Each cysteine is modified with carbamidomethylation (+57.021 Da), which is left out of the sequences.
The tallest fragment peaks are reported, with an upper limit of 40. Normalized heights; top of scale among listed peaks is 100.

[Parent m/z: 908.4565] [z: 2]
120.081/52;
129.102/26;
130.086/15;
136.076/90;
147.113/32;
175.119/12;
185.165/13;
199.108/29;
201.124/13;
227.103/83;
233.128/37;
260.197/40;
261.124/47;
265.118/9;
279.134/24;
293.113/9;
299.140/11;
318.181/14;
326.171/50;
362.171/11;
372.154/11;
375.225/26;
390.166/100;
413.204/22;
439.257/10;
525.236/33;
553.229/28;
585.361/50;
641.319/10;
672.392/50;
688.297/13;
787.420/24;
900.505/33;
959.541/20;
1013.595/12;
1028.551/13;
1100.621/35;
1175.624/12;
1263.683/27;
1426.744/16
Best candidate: YPEYYSIIDSPIDLK [99%]
Modified residues: none; Elemental formula: C86H126N16O27; Monoisotopic mass: 1814.8978 Da; Cleavages seen: 12 of 14; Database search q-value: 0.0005; Measured neutral mass: 1814.898 Da; Order taken from the database: Y1-P2, P11-I12
Assignments: 147.113: y1 +K; 260.197: y2 +L; 375.225: y3 +D; 585.361: y5 +PI; 672.392: y6 +S; 787.420: y7 +D; 900.505: y8 +I; 1013.595: y9 +I; 1100.621: y10 +S; 1263.683: y11 +Y; 1426.744: y12 +Y; 261.124: b2 +YP; 390.166: b3 +E; 553.229: b4 +Y; 129.102: y1-H2O; 130.086: y1-NH3; 372.154: b3-H2O; 233.128: a2; 362.171: a3; 525.236: a4; 199.108: PE-CO internal; 201.124: SI internal; 227.103: PE internal; 265.118: EY-CO internal; 293.113: EY internal; 326.171: PID internal; 413.204: IDSP internal; 439.257: PIDL internal; 136.076: immonium Y

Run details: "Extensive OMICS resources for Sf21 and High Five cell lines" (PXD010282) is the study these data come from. The study covers Spodoptera frugiperda and Trichoplusia ni. Recorded for this sample: strain: Sf21; material: cells; extract: tryptic peptides, high pH reversed-phase prefractionated; method: MaxQuant Andromeda peak list, HCD FTMS. Digestion protease: trypsin. Fragment m/z values are singly charged equivalents where a charge could be assigned, and as recorded otherwise.